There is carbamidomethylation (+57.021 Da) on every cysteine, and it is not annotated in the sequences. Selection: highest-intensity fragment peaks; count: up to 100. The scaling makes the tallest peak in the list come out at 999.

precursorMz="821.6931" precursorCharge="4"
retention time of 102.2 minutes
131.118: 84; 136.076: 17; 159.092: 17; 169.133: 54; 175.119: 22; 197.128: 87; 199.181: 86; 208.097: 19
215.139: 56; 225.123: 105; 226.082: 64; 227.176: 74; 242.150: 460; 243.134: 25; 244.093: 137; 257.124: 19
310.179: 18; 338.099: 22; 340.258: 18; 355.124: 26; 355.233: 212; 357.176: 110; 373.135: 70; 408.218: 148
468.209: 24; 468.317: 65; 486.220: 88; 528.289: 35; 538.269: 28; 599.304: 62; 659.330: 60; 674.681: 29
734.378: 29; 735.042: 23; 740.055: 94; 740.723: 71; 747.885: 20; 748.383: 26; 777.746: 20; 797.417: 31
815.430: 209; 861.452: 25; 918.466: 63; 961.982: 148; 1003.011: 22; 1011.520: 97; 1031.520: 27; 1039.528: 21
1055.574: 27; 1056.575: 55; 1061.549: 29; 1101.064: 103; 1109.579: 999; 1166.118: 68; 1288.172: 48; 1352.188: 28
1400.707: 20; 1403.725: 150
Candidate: LQIILENEIPVVSNQVQHSLVDMRPQQR
ID confidence: high
Molecular formula: C142H239N43O44S
Precursor error: -2.2 ppm
Share of listed intensity explained: 82%
Cleavages seen: 15 of 27
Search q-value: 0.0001
From protein: NADP-dependent oxidoreductase domain-containing protein (KK1_040488, A0A151R6Z2)
Position in protein: 205-232
Protein's organism: Cajanus cajan
Residues whose order the peaks leave open: L1-Q2, E6-E8, P10-V11, Q17-D22, M23-R24, P25-Q27
Annotated peaks: int(PV-CO) = 169.13 | y1 = 175.12 | int(PV) = 197.13 | int(II-CO) = 199.18 | int(LE-CO) = 215.14 | b2-NH3 = 225.12 | int(EN-H2O) = 226.08 | int(II) = 227.18 | b2 = 242.15 | int(LE) = 243.13 | int(EN) = 244.09 | int(QQ) = 257.12 | int(IIL) = 340.26 | int(ENE-H2O) = 355.12 | b3 = 355.23 | int(LEN) = 357.18 | int(ENE) = 373.14 | y6²⁺ = 408.22 | b4 = 468.32 | int(LENE) = 486.22 | y4 = 528.29 | y17³⁺ = 674.68 | y19³⁺ = 740.06 | y12²⁺ = 747.89 | y12²⁺ M+1 = 748.38 | y20³⁺ = 777.75 | y13²⁺ = 797.42 | y6 = 815.43 | y14²⁺ = 861.45 | y15²⁺ = 918.47 | y16²⁺ = 961.98 | y17-NH3²⁺ = 1003.01 | y17²⁺ = 1011.52 | y19-NH3²⁺ = 1101.06 | y19²⁺ = 1109.58 | y20²⁺ = 1166.12 | y23²⁺ = 1352.19

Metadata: Derived from Cajanus cajan. Sample details: material: leaf. For digestion, trypsin was used. Note that the instrument was Q Exactive HF.